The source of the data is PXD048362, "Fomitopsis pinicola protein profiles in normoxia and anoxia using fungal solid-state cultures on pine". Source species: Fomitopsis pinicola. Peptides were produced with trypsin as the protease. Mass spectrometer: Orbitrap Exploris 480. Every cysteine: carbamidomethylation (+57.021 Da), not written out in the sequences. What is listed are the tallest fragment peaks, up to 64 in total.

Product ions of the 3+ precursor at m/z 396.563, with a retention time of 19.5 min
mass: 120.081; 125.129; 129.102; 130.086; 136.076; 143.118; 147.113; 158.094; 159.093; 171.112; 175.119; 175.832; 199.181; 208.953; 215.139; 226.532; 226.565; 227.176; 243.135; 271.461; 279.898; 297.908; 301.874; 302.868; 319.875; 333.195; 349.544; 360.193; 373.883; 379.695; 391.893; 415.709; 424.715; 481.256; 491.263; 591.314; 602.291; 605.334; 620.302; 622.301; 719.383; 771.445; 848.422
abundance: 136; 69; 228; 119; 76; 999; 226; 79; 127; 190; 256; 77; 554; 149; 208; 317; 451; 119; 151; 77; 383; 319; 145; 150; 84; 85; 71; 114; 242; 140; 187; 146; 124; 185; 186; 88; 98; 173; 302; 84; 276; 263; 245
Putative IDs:
  LLLENSTNRK: 99%
Formula: C50H90N16O17 | Share of listed intensity explained: 29% | Bond coverage: 5 of 9 | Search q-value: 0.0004 | Precursor neutral mass: 1186.667 Da
What each peak is:
199.181	a2
719.383	y6
848.422	y7
129.102	y1-H2O
147.113	y1
481.256	y8 2+
605.334	y5
415.709	y7-H2O 2+
424.715	y7 2+
227.176	b2
130.086	y1-NH3
360.193	y6 2+